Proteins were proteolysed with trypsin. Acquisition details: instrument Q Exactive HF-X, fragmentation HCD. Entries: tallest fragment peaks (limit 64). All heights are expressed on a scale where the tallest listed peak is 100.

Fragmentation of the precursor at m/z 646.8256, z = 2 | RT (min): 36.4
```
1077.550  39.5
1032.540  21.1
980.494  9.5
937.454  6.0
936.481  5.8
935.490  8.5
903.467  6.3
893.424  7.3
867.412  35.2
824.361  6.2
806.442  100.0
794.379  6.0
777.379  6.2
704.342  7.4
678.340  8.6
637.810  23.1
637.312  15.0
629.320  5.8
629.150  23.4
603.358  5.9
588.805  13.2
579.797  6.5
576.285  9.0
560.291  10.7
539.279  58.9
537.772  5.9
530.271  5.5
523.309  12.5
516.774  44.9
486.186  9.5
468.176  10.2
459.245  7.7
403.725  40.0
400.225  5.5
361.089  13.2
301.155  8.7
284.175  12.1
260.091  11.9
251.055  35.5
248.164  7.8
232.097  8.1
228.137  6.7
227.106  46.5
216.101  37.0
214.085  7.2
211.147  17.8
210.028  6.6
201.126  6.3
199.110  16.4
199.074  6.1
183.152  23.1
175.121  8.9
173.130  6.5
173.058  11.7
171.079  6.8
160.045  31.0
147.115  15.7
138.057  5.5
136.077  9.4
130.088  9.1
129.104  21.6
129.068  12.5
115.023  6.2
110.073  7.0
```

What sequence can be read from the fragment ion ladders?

The precursor's neutral mass is 1291.637 Da, given m/z 646.8256 and charge 2+.

We read the y series from the C-terminus, starting from water plus a proton (19.018):
y1 147.115: +128.097 = K
y2 284.175: +137.060 = H
y4 576.285: +292.110 = a gap that could be E + Y
y5 704.342: +128.057 = Q
y6 867.412: +163.070 = Y
y7 980.494: +113.082 = L/I
y8 1077.550: +97.056 = P
What is left from the last y ion to MH+: 215.09 = a gap that could be N + T, or Q + S

The steps fix {215.09}PLYQ{292.110}HK, where a mass stands for residues that they leave open. Read L as L or I.

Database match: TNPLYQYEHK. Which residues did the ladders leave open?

- TN: calculated 215.091, observed 215.09
- YE: calculated 292.106, observed 292.110
Peptide mass: 1291.620 Da (calculated).

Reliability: 0.99
Matched peaks: {"147.115": "y1", "284.175": "y2", "576.285": "y4", "704.342": "y5", "867.412": "y6", "980.494": "y7", "1077.550": "y8", "539.279": "y8++", "216.101": "b2", "129.104": "y1-H2O", "130.088": "y1-NH3", "530.271": "y8-H2O++", "199.074": "b2-NH3", "794.379": "internal PLYQYE", "110.073": "imm. H", "136.077": "imm. Y"}